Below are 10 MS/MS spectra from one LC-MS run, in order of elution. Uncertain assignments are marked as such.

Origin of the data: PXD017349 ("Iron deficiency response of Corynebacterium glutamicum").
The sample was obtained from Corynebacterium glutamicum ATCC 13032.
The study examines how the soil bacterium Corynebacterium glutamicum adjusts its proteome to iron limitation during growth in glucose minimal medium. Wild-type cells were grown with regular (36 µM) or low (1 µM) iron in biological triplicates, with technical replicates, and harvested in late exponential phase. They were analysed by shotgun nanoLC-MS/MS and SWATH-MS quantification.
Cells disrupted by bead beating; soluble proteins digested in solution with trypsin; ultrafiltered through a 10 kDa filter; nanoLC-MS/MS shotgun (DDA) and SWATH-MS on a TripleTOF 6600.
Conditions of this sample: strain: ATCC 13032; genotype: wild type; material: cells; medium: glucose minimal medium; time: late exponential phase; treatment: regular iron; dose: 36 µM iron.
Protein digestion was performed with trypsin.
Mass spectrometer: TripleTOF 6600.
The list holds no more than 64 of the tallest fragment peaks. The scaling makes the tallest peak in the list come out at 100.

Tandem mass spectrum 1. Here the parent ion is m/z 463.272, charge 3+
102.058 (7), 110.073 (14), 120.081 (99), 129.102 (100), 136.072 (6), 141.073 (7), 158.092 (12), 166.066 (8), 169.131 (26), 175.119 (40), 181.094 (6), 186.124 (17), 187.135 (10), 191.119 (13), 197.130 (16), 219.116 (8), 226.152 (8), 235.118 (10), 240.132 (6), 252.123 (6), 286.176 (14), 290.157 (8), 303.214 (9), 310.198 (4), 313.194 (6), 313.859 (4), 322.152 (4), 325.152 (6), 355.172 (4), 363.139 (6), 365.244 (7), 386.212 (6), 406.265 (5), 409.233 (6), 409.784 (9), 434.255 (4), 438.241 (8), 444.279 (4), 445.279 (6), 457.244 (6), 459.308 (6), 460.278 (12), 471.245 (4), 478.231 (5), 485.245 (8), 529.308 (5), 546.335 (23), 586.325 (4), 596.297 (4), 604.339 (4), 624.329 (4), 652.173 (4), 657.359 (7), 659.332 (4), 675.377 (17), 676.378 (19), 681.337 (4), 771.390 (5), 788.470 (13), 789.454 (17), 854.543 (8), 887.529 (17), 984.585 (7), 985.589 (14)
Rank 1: FAGKPVIESGVKR (near certain)
Theoretical neutral mass: 1386.7983 Da; Share of listed intensity explained: 37%; Source protein: Phosphotransferase system, fructose-specific IIC component (Cgl1936, Q8NP80); Taxon: Corynebacterium glutamicum
Annotation:
175.119 → y1
303.214 → y2
459.308 → y4
546.335 → y5
675.377 → y6
788.470 → y7
887.529 → y8
984.585 → y9
219.116 → b2
158.092 → y1-NH3
529.308 → y5-NH3
657.359 → y6-H2O
386.212 → b4-H2O
191.119 → a2
120.081 → imm. F

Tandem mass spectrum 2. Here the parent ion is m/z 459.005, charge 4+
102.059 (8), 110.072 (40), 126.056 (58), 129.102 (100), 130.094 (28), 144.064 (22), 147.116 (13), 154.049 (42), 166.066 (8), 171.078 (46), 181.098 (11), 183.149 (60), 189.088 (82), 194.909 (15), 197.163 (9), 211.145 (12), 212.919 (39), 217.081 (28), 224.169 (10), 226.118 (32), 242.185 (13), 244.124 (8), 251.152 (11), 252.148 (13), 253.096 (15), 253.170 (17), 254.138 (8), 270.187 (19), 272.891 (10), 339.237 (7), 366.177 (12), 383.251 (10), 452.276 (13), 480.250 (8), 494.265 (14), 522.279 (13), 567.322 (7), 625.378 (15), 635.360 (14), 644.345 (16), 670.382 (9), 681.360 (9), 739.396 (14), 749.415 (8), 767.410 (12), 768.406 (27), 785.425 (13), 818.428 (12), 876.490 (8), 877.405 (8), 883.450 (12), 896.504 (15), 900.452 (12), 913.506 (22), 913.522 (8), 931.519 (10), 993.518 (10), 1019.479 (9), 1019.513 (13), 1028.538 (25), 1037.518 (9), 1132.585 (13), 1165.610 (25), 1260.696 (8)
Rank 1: SEPIKLHDLRPAAGSNK (very likely)
Theoretical neutral mass: 1831.9904 Da; Share of listed intensity explained: 33%; Source protein: Large ribosomal subunit protein uL15 (rplO, P0C544); Taxon: Corynebacterium glutamicum
Annotation:
644.345 → y7
913.522 → y9
1028.538 → y10
1165.610 → y11
217.081 → b2
129.102 → y1-H2O
896.504 → y9-NH3
1260.696 → y12-H2O
635.360 → b11-NH3(2+)
670.382 → b12-H2O(2+)
189.088 → a2
339.237 → int(PIK)
366.177 → int(LHD)
522.279 → int(HDLR)
110.072 → imm. H

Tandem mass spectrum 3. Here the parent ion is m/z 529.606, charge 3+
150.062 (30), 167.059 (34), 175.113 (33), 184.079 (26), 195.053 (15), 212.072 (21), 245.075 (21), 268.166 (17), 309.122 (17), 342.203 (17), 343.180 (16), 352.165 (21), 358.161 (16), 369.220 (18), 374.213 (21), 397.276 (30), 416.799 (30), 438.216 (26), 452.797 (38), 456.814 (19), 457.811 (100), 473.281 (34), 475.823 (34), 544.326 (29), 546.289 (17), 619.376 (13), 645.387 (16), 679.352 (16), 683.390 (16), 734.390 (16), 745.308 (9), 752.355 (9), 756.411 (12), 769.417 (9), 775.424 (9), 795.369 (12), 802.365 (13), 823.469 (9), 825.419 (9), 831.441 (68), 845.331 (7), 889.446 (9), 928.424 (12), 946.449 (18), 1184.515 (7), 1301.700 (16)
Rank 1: LLDEVAGDETAVQAR (very likely)
Theoretical neutral mass: 1585.7948 Da; Share of listed intensity explained: 14%; Source protein: 3-oxoacyl-(Acyl-carrier-protein) synthase (Cgl2495, Q8NMS0); Taxon: Corynebacterium glutamicum
Annotation:
374.213 → y3
473.281 → y4
544.326 → y5
889.446 → y8
946.449 → y9
342.203 → b3
756.411 → y7-H2O

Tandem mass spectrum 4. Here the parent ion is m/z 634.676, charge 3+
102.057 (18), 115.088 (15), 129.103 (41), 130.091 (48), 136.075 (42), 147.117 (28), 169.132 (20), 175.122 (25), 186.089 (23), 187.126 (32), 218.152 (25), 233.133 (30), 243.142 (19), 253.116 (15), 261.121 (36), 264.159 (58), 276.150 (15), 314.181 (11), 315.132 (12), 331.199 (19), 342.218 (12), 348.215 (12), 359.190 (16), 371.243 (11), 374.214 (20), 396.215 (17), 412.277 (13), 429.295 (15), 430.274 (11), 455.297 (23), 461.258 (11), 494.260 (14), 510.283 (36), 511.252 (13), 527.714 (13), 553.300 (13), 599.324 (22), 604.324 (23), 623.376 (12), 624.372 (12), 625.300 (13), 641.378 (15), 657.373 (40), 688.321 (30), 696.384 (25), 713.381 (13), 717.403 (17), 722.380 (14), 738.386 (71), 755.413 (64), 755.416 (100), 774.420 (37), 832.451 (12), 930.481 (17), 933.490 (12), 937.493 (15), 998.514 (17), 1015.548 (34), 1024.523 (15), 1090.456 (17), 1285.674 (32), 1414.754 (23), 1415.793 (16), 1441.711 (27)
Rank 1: RVRDLDPYIGQELEAK (very likely)
Theoretical neutral mass: 1901.0007 Da; Share of listed intensity explained: 31%; Source protein: Small ribosomal subunit protein bS1 (Cgl1359, Q8NQR5); Taxon: Corynebacterium glutamicum
Annotation:
218.152 → y2
359.190 → y6(2+)
412.277 → b3
264.159 → b4(2+)
755.416 → b6
1015.548 → b8
129.103 → y1-H2O
510.283 → b4-NH3
738.386 → b6-NH3
998.514 → b8-NH3
315.132 → int(GQE)
136.075 → imm. Y

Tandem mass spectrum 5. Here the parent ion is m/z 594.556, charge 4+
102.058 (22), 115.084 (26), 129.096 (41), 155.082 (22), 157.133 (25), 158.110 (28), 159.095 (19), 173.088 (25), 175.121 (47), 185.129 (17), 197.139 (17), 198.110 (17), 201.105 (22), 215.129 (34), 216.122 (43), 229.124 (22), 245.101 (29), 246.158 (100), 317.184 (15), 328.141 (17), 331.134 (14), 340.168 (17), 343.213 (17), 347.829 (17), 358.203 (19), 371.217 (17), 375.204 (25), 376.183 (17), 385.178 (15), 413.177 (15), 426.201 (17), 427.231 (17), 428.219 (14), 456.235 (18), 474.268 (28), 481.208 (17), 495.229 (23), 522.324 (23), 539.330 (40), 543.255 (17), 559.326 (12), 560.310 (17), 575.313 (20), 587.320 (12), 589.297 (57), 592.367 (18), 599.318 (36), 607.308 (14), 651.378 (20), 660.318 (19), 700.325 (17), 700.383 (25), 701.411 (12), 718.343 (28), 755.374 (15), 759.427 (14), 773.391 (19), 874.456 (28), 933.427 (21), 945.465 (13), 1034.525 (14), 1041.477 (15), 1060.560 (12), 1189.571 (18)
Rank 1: ITVSKDETIIVDGAGSAEDVEAR (very likely)
Theoretical neutral mass: 2374.1864 Da; Share of listed intensity explained: 27%; Source protein: Chaperonin GroEL 1 (groEL1, Q8NSS0); Taxon: Corynebacterium glutamicum
Annotation:
175.121 → y1
246.158 → y2
375.204 → y3
474.268 → y4
589.297 → y5
718.343 → y6
933.427 → y9
773.391 → b7
874.456 → b8
229.124 → y4-NH3(2+)
700.325 → y6-H2O

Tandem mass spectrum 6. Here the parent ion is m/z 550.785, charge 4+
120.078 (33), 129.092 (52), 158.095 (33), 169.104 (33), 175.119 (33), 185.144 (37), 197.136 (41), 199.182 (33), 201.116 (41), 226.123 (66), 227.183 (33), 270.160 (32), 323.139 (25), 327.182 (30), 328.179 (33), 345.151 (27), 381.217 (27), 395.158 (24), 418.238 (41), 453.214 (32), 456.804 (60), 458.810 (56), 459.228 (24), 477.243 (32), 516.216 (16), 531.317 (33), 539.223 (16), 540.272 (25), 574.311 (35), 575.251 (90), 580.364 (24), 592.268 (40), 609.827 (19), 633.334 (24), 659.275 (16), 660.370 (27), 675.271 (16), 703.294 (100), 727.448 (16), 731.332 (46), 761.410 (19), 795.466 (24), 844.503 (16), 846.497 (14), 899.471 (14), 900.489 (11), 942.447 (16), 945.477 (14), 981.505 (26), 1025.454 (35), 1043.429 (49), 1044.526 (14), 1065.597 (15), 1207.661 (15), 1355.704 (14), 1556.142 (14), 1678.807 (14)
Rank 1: TSRDDQPQDLLSLAELAATR (very likely)
Theoretical neutral mass: 2199.1131 Da; Share of listed intensity explained: 26%; Source protein: Uncharacterized protein, possibly involved in aromatic compounds catabolism (Cgl1453, Q8NQI1); Taxon: Corynebacterium glutamicum
Annotation:
175.119 → y1
418.238 → y4
531.317 → y5
660.370 → y6
844.503 → y8
575.251 → b5
703.294 → b6
1043.429 → b9
158.095 → y1-NH3
327.182 → b3-H2O

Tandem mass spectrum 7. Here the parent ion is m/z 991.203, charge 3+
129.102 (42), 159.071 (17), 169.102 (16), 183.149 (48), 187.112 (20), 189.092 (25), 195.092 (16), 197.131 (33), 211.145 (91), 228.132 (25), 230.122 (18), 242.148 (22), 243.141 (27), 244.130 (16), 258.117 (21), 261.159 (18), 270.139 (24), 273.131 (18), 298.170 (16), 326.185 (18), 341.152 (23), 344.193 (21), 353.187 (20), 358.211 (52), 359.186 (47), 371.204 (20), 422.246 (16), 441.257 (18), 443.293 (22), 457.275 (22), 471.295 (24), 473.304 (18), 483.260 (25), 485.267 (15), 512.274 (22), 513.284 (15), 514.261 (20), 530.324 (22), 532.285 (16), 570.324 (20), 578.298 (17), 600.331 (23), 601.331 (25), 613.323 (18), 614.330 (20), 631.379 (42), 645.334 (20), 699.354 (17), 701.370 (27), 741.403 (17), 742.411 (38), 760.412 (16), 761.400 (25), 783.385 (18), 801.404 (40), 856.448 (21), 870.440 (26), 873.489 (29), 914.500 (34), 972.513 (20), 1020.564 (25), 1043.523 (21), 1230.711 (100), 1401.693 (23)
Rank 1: STGGTKPATLETGAEIQVPLFIETGNVLK (very likely)
Theoretical neutral mass: 2970.5914 Da; Share of listed intensity explained: 37%; Source protein: Elongation factor P (efp, Q45288); Taxon: Corynebacterium glutamicum
Annotation:
473.304 → y4
530.324 → y5
631.379 → y6
760.412 → y7
873.489 → y8
1020.564 → y9
1230.711 → y11
801.404 → b9
914.500 → b10
1043.523 → b11
1401.693 → b15
129.102 → y1-H2O
742.411 → y7-H2O
514.261 → b6-H2O
783.385 → b9-H2O
358.211 → int(PLF)
457.275 → int(VPLF)
471.295 → int(PLFI)
600.331 → int(PLFIE)

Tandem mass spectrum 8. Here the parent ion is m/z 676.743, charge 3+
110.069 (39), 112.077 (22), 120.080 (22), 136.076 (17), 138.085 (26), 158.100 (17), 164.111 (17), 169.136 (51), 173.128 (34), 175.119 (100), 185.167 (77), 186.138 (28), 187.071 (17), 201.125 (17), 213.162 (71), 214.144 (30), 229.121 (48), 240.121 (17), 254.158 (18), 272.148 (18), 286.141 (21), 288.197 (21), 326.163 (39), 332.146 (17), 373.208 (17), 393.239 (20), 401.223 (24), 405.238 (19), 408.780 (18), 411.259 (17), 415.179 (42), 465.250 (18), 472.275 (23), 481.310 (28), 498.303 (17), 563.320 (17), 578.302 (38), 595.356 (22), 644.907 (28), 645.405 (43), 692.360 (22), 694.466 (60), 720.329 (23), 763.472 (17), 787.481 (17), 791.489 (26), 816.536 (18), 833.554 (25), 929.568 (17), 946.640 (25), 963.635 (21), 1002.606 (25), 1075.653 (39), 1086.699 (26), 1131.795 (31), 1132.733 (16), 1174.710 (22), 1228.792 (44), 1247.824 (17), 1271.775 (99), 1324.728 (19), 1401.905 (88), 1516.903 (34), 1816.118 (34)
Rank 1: LVADLDIPVEIRPVPIIR (very likely)
Theoretical neutral mass: 2027.2143 Da; Share of listed intensity explained: 43%; Source protein: Pantothenate synthetase (panC, Q9X713); Taxon: Corynebacterium glutamicum
Annotation:
175.119 → y1
288.197 → y2
694.466 → y6
963.635 → y8
644.907 → y11(2+)
1401.905 → y12
1516.903 → y13
213.162 → b2
481.310 → y4-NH3
1075.653 → y9-NH3
1174.710 → y10-NH3
1271.775 → y11-NH3
185.167 → a2
286.141 → int(VAD)
415.179 → int(ADLD)
498.303 → int(VEIR)
595.356 → int(PVEIR)
645.405 → y11(2+)+i

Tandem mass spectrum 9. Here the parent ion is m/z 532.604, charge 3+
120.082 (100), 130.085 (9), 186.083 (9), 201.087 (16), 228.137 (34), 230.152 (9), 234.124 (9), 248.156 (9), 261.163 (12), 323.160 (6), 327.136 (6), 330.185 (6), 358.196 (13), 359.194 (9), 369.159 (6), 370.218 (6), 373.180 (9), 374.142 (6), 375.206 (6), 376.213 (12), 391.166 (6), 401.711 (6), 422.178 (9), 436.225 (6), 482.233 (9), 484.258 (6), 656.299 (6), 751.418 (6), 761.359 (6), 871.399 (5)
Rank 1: LNAAEAFENFLQTK (toss-up)
Annotation:
248.156 → y2
376.213 → y3
228.137 → b2
130.085 → y1-NH3
230.152 → y2-H2O
359.194 → y3-NH3
482.233 → b5-NH3
201.087 → int(AE)
120.082 → imm. F

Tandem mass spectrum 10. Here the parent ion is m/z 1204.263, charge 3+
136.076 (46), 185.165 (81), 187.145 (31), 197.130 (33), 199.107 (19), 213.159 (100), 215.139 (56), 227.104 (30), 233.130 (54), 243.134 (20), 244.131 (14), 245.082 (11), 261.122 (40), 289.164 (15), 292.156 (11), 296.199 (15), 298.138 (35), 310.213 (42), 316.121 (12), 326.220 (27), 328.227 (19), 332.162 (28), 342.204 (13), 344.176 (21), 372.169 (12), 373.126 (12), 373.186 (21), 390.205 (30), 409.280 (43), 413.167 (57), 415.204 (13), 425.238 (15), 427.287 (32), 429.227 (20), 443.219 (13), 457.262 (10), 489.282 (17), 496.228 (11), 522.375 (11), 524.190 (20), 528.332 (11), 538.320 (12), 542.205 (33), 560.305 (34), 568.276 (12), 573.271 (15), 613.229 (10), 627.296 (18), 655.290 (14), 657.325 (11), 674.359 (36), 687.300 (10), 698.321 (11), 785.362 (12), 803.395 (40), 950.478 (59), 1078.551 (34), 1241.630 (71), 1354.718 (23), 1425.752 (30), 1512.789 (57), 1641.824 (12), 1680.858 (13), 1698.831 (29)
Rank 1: VIITIEPYAPEADELEEGESAIYKFENAVTGGR (near certain)
Theoretical neutral mass: 3609.7726 Da; Share of listed intensity explained: 74%; Source protein: Elongation factor G (fusA, Q8NT19); Taxon: Corynebacterium glutamicum
Annotation:
289.164 → y3
390.205 → y4
489.282 → y5
560.305 → y6
674.359 → y7
803.395 → y8
950.478 → y9
1078.551 → y10
1241.630 → y11
1354.718 → y12
1425.752 → y13
1512.789 → y14
1641.824 → y15
1698.831 → y16
213.159 → b2
427.287 → b4
373.186 → y4-NH3
657.325 → y7-NH3
1680.858 → y16-H2O
409.280 → b4-H2O
522.375 → b5-H2O
185.165 → a2
187.145 → int(IT-CO)
197.130 → int(IT-H2O)
199.107 → int(EP-CO)
215.139 → int(IT)
227.104 → int(EP)
233.130 → int(PY-CO)
243.134 → int(IE)
261.122 → int(PY)
298.138 → int(APE)
332.162 → int(PYA)
413.167 → int(PEAD)
568.276 → int(YKFE)
655.290 → int(PEADEL)
136.076 → imm. Y